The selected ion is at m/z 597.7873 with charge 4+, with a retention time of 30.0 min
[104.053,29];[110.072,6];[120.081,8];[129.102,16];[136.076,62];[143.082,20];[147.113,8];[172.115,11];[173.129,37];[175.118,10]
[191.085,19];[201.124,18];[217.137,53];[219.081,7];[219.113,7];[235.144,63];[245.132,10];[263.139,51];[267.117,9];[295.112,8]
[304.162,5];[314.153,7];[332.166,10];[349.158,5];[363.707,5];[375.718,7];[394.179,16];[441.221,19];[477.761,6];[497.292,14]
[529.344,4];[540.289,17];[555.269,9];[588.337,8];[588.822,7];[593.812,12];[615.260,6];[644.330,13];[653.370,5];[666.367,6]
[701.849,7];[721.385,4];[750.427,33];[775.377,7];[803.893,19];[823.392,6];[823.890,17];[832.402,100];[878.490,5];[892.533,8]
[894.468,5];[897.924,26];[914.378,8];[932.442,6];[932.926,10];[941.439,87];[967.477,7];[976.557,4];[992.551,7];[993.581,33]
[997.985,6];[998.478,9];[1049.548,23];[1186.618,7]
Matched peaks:
  175.12 y1
  304.16 y2
  441.22 y3
  540.29 y4
  653.37 y5
  750.43 y6
  375.72 y6 2+
  878.49 y7
  1049.55 y9
  1186.62 y10
  593.81 y10 2+
  644.33 y11 2+
  701.85 y12 2+
  775.38 y13 2+
  803.89 y14 2+
  832.40 y15 2+
  555.27 y15 3+
  897.92 y16 2+
  941.44 y17 2+
  997.99 y18 2+
  263.14 b2
  394.18 b3
  823.39 y15-H2O 2+
  823.89 y15-NH3 2+
  932.44 y17-H2O 2+
  932.93 y17-NH3 2+
  245.13 b2-H2O
  235.14 a2
  173.13 int(IS-CO)
  191.09 int(SM-CO)
  201.12 int(IS)
  219.08 int(SM)
  267.12 int(YM-CO)
  295.11 int(YM)
  314.15 int(MIS-H2O)
  332.17 int(MIS)
  104.05 Imm-M
  110.07 Imm-H
  120.08 Imm-F
  136.08 Imm-Y
  998.48 y18 2+ isotope
Peptide candidates: {"VYMISMGGFDTHGNQPLVHER": "99%"}
Mods: none
Elemental formula: C104H158N30O31S2
Calculated monoisotopic mass: 2387.1151 Da
Mass error: +2.1 ppm
Explained intensity: 77%
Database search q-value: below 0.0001
Species: Cellulophaga lytica
Observed mass: 2387.120 Da
Residues the ladder does not order: V1-Y2, G13-N14

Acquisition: Species in the dataset: Cellulophaga lytica and Pseudosulfitobacter pseudonitzschiae. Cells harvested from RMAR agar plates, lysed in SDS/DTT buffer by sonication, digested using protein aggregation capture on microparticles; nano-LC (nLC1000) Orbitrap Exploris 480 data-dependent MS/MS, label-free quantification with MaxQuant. The sample: material: cells from agar colonies; medium: RMAR agar (1.2% agar). Cleaved with trypsin. Precursors were fragmented using HCD; instrument: Orbitrap Exploris 480.